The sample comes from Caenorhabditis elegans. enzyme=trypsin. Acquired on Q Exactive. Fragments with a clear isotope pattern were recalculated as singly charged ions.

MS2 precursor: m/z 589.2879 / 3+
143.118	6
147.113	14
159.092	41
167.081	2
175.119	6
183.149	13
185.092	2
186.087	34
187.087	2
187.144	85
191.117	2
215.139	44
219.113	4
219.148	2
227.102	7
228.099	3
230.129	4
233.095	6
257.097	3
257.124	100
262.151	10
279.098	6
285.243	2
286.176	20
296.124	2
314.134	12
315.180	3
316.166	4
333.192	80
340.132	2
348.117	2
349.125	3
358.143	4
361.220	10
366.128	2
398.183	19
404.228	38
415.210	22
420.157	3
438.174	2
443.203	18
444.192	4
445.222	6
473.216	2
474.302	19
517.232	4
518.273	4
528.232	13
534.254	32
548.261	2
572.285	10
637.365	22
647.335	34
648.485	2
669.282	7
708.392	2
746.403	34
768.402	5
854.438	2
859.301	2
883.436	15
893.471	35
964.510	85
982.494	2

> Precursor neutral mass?
(m/z − 1.00728) × 3 = 1764.842 Da.

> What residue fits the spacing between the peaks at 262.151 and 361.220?
A difference of 99.069 is observed; it matches valine (V), residue mass 99.068.

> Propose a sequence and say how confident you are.
EMPIPESVDMYLVSR
Assignment confidence: 0.99

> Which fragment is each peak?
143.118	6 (?)
147.113	14 (?)
159.092	41 (?)
167.081	2 (?)
175.119	6 (y1)
183.149	13 (?)
185.092	2 (?)
186.087	34 (?)
187.087	2 (?)
187.144	85 (?)
191.117	2 (?)
215.139	44 (?)
219.113	4 (?)
219.148	2 (?)
227.102	7 (?)
228.099	3 (?)
230.129	4 (?)
233.095	6 (a2)
257.097	3 (?)
257.124	100 (?)
262.151	10 (y2)
279.098	6 (?)
285.243	2 (?)
286.176	20 (?)
296.124	2 (?)
314.134	12 (?)
315.180	3 (?)
316.166	4 (?)
333.192	80 (?)
340.132	2 (b3-H2O)
348.117	2 (?)
349.125	3 (?)
358.143	4 (b3)
361.220	10 (y3)
366.128	2 (?)
398.183	19 (?)
404.228	38 (?)
415.210	22 (?)
420.157	3 (?)
438.174	2 (?)
443.203	18 (?)
444.192	4 (?)
445.222	6 (?)
473.216	2 (?)
474.302	19 (y4)
517.232	4 (?)
518.273	4 (?)
528.232	13 (?)
534.254	32 (?)
548.261	2 (?)
572.285	10 (?)
637.365	22 (y5)
647.335	34 (?)
648.485	2 (?)
669.282	7 (?)
708.392	2 (?)
746.403	34 (?)
768.402	5 (y6)
854.438	2 (?)
859.301	2 (?)
883.436	15 (b8)
893.471	35 (?)
964.510	85 (?)
982.494	2 (y8)